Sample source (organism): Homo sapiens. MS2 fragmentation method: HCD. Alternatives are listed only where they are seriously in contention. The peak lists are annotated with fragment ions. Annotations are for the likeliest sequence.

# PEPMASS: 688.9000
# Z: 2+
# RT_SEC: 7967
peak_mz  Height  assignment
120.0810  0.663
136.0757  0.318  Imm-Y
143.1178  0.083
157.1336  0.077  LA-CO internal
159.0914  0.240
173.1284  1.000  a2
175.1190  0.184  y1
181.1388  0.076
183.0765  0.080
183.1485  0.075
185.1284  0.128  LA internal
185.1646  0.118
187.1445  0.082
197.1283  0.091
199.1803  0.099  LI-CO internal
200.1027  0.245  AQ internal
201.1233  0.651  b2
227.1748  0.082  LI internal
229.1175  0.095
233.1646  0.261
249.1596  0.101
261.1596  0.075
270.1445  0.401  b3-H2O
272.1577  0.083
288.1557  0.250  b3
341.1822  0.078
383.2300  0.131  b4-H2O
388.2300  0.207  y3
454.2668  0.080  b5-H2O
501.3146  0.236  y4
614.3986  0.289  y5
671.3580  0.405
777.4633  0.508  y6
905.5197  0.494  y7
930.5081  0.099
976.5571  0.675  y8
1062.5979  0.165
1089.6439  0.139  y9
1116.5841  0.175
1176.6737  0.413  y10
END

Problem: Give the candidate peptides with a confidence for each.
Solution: SISLAQYLINVR (very strong, 99%)

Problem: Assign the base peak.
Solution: m/z 173.1284 corresponds to a2, i.e. the first 2 residues (SI), charge 1+, minus CO.

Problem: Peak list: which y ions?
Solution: y1, y3, y4, y5, y6, y7, y8, y9 and y10.

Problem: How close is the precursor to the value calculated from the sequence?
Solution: Calculated m/z: 688.8985; error: +2.2 ppm.